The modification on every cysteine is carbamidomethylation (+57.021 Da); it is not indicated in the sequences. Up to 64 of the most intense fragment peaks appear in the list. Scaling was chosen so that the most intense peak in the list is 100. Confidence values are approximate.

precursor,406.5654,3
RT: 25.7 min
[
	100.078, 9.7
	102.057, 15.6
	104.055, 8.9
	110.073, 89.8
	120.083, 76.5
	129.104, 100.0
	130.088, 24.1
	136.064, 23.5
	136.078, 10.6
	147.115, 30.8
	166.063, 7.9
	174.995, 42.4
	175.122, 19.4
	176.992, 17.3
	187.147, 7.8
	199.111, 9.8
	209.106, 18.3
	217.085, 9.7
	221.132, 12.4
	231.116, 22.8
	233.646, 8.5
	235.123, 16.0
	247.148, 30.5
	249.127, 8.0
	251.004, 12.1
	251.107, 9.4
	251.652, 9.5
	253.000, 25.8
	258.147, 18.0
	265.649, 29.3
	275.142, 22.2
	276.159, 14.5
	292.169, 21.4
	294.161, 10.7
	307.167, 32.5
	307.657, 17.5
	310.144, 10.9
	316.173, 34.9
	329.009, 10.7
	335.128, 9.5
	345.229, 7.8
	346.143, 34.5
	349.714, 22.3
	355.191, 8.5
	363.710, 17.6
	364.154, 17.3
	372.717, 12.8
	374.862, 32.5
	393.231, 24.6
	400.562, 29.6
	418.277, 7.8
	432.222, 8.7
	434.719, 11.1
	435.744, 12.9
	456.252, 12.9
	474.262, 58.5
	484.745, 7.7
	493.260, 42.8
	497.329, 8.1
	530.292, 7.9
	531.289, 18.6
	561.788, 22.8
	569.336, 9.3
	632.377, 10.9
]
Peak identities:
y1-H2O: 129.104
H immonium: 110.073
y4: 474.262
b6 2+: 316.173
b6-H2O 2+: 307.167
y1: 147.115
precursor-H2O 3+: 400.562
b5 2+: 265.649
b4: 393.231
y1-NH3: 130.088
b2: 209.106
y2-H2O: 258.147
b7-H2O 2+: 363.710
E immonium: 102.057
y2: 276.159
y4-H2O: 456.252
b7 2+: 372.717
y5-H2O: 569.336
b5: 530.292
Leading candidate: HAIAHTIPTEK
Confidence: 99%
Modified residues: none
Elemental formula: C54H88N16O16
Matched intensity: 43%
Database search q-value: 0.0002
From protein: Universal stress protein (RAK27_11550, A0AAW9K6G6)
Taxon: Carnobacterium maltaromaticum
Order not fixed by the main ion series: H1-A2, I3-A4, P8-T9

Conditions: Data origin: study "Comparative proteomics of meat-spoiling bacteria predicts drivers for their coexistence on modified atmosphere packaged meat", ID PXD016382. The digesting enzyme was trypsin. Instrument: Q Exactive HF-X, HCD.